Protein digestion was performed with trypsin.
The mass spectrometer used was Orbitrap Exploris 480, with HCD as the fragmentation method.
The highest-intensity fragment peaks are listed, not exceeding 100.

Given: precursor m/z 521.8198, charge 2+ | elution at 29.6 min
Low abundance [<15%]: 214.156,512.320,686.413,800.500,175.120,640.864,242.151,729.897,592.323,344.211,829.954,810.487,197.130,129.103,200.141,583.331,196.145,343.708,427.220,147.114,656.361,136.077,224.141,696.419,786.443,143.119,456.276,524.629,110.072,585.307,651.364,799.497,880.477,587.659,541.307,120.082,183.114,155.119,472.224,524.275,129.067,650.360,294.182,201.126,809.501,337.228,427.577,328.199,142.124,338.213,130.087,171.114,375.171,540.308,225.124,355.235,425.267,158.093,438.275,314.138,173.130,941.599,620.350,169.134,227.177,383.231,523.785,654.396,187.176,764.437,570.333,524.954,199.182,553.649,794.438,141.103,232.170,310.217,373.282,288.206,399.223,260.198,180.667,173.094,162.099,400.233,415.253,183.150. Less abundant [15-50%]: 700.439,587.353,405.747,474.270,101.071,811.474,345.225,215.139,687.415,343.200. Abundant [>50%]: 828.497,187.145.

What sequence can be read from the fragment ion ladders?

The 2+ precursor at m/z 521.8198 corresponds to a neutral mass of 1041.625 Da.

y series | from C-terminus | start H2O + H+ (19.018):
y1 175.120: +156.102 = R
y2 288.206: +113.086 = L/I
y3 345.225: +57.019 = G
y4 474.270: +129.045 = E
y5 587.353: +113.083 = L/I
y6 700.439: +113.086 = L/I
y7 828.497: +128.058 = Q
The gap from the last y ion to the whole peptide (MH+) is 214.14, which corresponds to a gap (could be L/I + T, in either order)

The b ions, taken from the N-terminus, build up from a proton (1.007):
b2 215.139: +214.132 = a gap (could be L/I + T, in either order)
b3 343.200: +128.061 = Q

From these steps alone: (214.132 Da)QLLEGLR. I and L are not distinguished.

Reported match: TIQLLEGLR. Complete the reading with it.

214.132: TI, 214.132 by calculation
Its calculated mass is 1041.618 Da, and the precursor gives 1041.625.

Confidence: confident
Peak labels: immonium Q 101.071, int. GL-CO 143.119, y_1-NH3 158.093, int. GL 171.114, y_1 175.120, a_2 187.145, b_2-H2O 197.130, int. LL-CO 199.182, b_2 215.139, int. LL 227.177, y_2 288.206, y_5^2 294.182, y_3-NH3 328.199, b_3 343.200, y_3 345.225, y_7-H2O^2 405.747, b_4-H2O 438.275, y_4 474.270, y_5-NH3 570.333, y_5 587.353, y_6 700.439, y_7-H2O 810.487, y_7-NH3 811.474, y_7 828.497
Further peaks fit a co-eluting peptide: QILPTDLLK/2 at m/z 520.82, with y_1 147.114, b_2 242.151, y_2 260.198, b_3 355.235, y_3 373.282, y_6 686.413, y_7 799.497